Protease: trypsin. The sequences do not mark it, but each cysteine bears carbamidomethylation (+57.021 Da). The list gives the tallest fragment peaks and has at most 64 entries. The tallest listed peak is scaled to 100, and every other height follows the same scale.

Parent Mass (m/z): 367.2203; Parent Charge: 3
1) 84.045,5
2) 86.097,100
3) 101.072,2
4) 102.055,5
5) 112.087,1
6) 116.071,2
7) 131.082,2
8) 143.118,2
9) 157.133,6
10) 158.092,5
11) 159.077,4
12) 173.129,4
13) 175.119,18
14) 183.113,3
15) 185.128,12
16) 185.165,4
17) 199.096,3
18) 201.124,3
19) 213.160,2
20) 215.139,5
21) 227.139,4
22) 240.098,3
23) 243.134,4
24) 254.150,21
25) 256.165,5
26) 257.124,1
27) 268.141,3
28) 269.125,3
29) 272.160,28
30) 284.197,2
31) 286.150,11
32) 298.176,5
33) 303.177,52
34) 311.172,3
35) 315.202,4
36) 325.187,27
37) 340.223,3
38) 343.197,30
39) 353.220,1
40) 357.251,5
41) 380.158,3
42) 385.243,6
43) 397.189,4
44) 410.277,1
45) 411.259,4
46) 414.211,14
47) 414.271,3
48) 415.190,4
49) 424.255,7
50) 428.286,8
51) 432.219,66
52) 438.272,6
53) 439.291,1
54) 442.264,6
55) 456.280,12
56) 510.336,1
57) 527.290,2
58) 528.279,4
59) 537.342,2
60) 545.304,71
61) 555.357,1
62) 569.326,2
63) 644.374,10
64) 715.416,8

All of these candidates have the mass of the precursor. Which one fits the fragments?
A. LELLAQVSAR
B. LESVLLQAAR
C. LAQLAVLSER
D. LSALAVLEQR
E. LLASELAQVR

Candidate D, LSALAVLEQR.

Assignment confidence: 0.99
Annotated peaks: 84.045: imm E-H2O; 86.097: imm L/I; 101.072: imm Q; 102.055: imm E; 112.087: imm R-NH3; 131.082: internal SA-CO; 157.133: internal AL-CO; 158.092: y1-NH3; 159.077: internal SA; 173.129: a2; 175.119: y1; 183.113: b2-H2O; 185.128: internal AL; 185.165: internal VL-CO; 201.124: b2; 213.160: internal VL; 215.139: internal LE-CO; 243.134: internal LE; 254.150: b3-H2O; 256.165: internal ALA; 272.160: b3; 284.197: internal LAV; 286.150: y2-NH3; 303.177: y2; 343.197: internal SALA; 357.251: a4; 385.243: b4; 414.211: y3-H2O; 415.190: y3-NH3; 428.286: a5; 432.219: y3; 438.272: b5-H2O; 456.280: b5; 527.290: y4-H2O; 528.279: y4-NH3; 537.342: b6-H2O; 545.304: y4; 555.357: b6; 644.374: y5; 715.416: y6